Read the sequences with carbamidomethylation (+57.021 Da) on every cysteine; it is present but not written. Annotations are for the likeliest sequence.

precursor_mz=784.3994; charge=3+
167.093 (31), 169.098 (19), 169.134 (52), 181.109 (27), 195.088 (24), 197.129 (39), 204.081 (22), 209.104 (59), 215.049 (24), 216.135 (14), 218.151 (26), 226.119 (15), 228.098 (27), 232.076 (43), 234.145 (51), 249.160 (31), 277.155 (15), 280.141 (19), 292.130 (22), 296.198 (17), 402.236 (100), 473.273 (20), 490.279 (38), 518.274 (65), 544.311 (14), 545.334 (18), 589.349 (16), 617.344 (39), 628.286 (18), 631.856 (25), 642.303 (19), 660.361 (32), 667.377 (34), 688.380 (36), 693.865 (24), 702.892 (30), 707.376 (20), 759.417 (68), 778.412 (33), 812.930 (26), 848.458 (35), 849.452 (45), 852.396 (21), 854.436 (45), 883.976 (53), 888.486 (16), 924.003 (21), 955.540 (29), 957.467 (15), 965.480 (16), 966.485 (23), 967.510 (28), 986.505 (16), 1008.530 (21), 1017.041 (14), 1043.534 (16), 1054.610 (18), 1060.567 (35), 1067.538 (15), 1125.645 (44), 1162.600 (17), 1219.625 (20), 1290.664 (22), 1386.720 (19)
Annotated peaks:
218.151: y2+ +AK
545.334: y5+ +DVL
660.361: y6+ +N(deam)
854.436: y8+ +GH
967.510: y9+ +I
888.486: y16++
924.003: y17++ +A
1017.041: y18++ +W
1060.567: y19++ +S
707.376: y19+++
232.076: b2+ +AC
1067.538: b19++
1008.530: y18-NH3++
204.081: a2+
Peptide call: ACSWAARPWQGLIGHN(deam)DVLAK
Assignment confidence: 90%
Modified residues: deamidation on N16
Elemental formula: C105H159N31O29S
Explained intensity: 19%
Protein: Transferrin (692564, O97158)
Position in protein: 283-303

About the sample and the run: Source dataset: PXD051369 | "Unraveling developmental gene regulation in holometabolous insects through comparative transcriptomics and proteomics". The analysed material came from Bombyx mori. Experimental condition: material: whole animal; time: pupa, day 3 post-pupation; stage: pupa. Cleaved with trypsin. Note that the data were acquired on Orbitrap Exploris 480 with HCD fragmentation.